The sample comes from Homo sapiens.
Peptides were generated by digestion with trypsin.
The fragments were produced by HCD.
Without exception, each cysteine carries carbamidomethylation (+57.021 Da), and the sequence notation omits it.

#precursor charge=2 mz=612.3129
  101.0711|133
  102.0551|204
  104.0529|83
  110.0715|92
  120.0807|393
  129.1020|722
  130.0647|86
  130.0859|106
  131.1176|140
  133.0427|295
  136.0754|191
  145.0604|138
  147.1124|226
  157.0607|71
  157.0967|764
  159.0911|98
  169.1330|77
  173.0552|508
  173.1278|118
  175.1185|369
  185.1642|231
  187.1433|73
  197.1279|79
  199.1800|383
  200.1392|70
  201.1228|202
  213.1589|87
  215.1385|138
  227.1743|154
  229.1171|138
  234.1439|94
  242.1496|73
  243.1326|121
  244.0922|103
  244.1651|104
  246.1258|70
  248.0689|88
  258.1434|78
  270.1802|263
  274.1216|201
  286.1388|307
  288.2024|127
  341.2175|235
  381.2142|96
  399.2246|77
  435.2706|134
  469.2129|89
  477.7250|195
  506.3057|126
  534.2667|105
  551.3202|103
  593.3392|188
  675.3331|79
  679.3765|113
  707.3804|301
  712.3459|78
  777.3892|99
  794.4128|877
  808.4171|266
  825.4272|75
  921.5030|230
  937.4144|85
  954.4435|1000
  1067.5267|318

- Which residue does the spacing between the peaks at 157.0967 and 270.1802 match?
  The separation is 113.0835, consistent with leucine or isoleucine (L/I) at residue mass 113.0841.

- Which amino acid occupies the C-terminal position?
  R (arginine).

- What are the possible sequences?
  (carb)-LLCSNSAFLR - almost certain, 99%

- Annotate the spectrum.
  120.0807: imm. F, 129.1020: a1, 133.0427: imm. C(cam), 157.0967: b1, 175.1185: y1, 246.1258: int LC-CO, 248.0689: int CS, 270.1802: b2, 274.1216: int LC, 288.2024: y2, 435.2706: y3, 469.2129: y8-NH3(2+), 477.7250: y8(2+), 506.3057: y4, 534.2667: y9(2+), 593.3392: y5, 707.3804: y6, 777.3892: y7-NH3, 794.4128: y7, 937.4144: y8-NH3, 954.4435: y8, 1067.5267: y9

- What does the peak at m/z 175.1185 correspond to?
  m/z 175.1185 is due to y1, that is, the last residue (R), charge 1+.

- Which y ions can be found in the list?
  y1, y2, y3, y4, y5, y6, y7, y8 and y9.

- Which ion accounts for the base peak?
  Peak at m/z 954.4435, assigned y8: the last 8 residues (CSNSAFLR), charge 1+.

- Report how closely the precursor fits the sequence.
  Error -1.3 ppm vs. calculated m/z 612.3137.